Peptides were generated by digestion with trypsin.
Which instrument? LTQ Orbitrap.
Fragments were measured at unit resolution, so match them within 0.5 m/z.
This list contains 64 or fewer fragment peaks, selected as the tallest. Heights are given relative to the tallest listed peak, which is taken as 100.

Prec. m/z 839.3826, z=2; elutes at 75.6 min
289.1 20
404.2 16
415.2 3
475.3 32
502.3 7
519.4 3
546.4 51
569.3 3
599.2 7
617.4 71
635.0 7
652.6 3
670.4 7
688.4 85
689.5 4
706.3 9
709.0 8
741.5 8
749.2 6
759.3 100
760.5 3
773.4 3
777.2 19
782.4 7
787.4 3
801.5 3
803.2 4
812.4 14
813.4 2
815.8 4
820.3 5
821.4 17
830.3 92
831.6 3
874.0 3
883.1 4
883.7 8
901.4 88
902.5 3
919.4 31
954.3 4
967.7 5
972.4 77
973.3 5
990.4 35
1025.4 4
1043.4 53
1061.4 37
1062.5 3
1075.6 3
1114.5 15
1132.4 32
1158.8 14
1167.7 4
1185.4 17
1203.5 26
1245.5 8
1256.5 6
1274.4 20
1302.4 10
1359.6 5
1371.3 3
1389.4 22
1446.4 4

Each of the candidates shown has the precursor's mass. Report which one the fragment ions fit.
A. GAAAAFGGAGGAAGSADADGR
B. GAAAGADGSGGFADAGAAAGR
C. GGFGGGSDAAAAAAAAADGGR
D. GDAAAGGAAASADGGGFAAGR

The answer is C.

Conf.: 0.99
Fragment annotation:
m/z 289.1: y3
m/z 404.2: y4
m/z 475.3: y5
m/z 546.4: y6
m/z 617.4: y7
m/z 688.4: y8
m/z 759.3: y9
m/z 901.4: y11
m/z 972.4: y12
m/z 1043.4: y13
m/z 1245.5: y15
m/z 1302.4: y16
m/z 1359.6: y17
m/z 709.0: y18(2+)
m/z 782.4: y19(2+)
m/z 635.0: b8
m/z 706.3: b9
m/z 777.2: b10
m/z 919.4: b12
m/z 990.4: b13
m/z 1061.4: b14
m/z 1132.4: b15
m/z 1203.5: b16
m/z 1274.4: b17
m/z 1389.4: b18
m/z 1446.4: b19
m/z 599.2: y7-H2O
m/z 670.4: y8-H2O
m/z 812.4: y10-H2O
m/z 1025.4: y13-H2O
m/z 415.2: b6-H2O
m/z 502.3: b7-H2O
m/z 1114.5: b15-H2O
m/z 1185.4: b16-H2O
m/z 1256.5: b17-H2O
m/z 749.2: a10
m/z 820.3: a11
m/z 689.5: y8+i
m/z 760.5: y9+i
m/z 902.5: y11+i
m/z 973.3: y12+i
m/z 1062.5: b14+i